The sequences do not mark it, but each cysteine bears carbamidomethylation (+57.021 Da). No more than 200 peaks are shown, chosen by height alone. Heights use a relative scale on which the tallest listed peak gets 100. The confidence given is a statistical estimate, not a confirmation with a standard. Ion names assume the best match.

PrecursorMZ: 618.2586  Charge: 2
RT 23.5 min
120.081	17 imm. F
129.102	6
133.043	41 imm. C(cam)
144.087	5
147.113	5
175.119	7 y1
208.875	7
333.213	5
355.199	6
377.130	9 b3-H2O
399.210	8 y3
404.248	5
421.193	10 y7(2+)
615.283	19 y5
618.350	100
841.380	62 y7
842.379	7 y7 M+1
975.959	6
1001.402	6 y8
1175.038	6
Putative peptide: FSCPETDSHR
Match probability: 0.99
Also possible: nothing close
Modifications: only the fixed ones | Formula: C50H74N16O19S | Backbone bonds with an ion: 5 of 9 | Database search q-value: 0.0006 | Taxon: Homo sapiens | Measured neutral mass: 1234.503 Da | Residues the ladder does not order: F1-S2, P4-E5, T6-D7, S8-H9

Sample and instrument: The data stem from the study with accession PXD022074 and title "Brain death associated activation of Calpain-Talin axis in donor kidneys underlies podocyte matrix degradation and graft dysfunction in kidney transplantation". The sample comes from Homo sapiens. Recorded for this sample: run type: fraction series; material: kidney cortex biopsy, pooled; fraction: gel slice 07. The sample was digested using trypsin. Instrument for these spectra: Q Exactive HF.